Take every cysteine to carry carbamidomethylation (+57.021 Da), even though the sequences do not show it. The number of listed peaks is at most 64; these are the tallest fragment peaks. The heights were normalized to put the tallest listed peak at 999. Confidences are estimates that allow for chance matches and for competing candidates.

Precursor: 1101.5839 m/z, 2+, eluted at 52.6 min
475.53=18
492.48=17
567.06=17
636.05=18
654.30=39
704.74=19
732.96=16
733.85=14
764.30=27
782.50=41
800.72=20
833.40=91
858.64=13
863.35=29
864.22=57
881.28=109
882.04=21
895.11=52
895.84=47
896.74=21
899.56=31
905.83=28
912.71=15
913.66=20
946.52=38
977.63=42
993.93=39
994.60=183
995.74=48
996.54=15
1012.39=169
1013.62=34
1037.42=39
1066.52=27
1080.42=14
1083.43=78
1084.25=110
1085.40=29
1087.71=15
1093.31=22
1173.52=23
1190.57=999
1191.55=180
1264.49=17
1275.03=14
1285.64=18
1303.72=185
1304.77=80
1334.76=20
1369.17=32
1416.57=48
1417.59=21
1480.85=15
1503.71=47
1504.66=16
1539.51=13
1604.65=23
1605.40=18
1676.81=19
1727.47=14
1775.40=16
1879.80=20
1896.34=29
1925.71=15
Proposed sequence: QIVSVATSLIPFLENDDANR (confidence 90%)
Modifications: none | Calculated mass: 2201.1328 Da | Error: +9.3 ppm | Intensity explained: 63% | Taxon: Acetobacterium wieringae | Measured neutral mass: 2201.153 Da
Peak annotations:
1190.57	y10
1303.72	y11
994.60	b10-H2O
1191.55	y10 isotope
1012.39	b10
881.28	b9-H2O
833.40	y7
1304.77	y11 isotope
1416.57	y12
1503.71	y13
946.52	y8
899.56	b9
1173.52	y10-NH3
1604.65	y14
1417.59	y12 isotope
1504.66	y13 isotope

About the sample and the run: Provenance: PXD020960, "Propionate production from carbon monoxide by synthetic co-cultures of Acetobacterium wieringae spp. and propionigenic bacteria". The study's record names Acetobacterium wieringae and Anaerotignum neopropionicum DSM 3847. The sample: strain: Acetobacterium wieringae strain JM + Anaerotignum neopropionicum DSM 3847; material: cell pellet; treatment: carbon monoxide with 20 mM acetate; medium: basal medium with 1 mM formate, 0.1 g/L yeast extract, 20 mM acetate, CO/N2/CO2 (50:30:20) headspace; time: day 15; extract: SDS lysate, in-gel trypsin digest; fraction: gel slice 1. The peptides result from digestion with trypsin. These are CID spectra acquired on LTQ Orbitrap. The fragment scans are low resolution (about ±0.5 m/z).